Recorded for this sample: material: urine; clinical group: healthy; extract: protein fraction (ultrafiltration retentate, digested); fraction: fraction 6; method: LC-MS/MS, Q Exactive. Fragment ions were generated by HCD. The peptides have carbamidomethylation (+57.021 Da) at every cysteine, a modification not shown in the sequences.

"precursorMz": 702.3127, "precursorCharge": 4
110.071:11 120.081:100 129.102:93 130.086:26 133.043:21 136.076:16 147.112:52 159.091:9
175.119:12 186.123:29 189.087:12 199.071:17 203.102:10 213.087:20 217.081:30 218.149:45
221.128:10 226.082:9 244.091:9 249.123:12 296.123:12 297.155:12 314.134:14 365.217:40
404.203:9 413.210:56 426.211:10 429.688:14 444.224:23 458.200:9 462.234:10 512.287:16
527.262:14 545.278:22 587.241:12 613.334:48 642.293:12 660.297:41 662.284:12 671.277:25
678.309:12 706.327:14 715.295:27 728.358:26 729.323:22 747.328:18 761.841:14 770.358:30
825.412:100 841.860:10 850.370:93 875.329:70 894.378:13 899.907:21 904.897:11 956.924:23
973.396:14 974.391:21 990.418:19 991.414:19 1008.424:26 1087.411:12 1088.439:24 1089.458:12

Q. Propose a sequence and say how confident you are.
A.
#1 EGKFTDSENVCQERDADPDTFFAK - 99%

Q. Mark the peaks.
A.
ion	m/z
immonium F	120.081
y1-H2O	129.102
y1-NH3	130.086
immonium C(cam)	133.043
y1	147.112
int. GK	186.123
int. TD-CO	189.087
int. TD-H2O	199.071
int. DP	213.087
int. TD	217.081
y2	218.149
int. FT-CO	221.128
int. EN-H2O	226.082
int. EN	244.091
int. FT	249.123
int. PDT-H2O	296.123
b3-H2O	297.155
int. PDT	314.134
y3	365.217
y7-H2O^2	404.203
y7^2	413.210
b4-H2O	444.224
int. RDAD	458.200
b4	462.234
y4	512.287
y5	613.334
b6-H2O	660.297
b6	678.309
y12^2	706.327
y6	728.358
b7-H2O	747.328
y13-NH3^2	761.841
y13^2	770.358
y7	825.412
y14-NH3^2	841.860
y14^2	850.370
b8	894.378
y15^2	899.907
y16^2	956.924
b9-H2O	990.418
b17^2	991.414
b9	1008.424
b19-H2O^2	1088.439

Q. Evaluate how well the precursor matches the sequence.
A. We calculate m/z 702.3120, so the error is +1.0 ppm.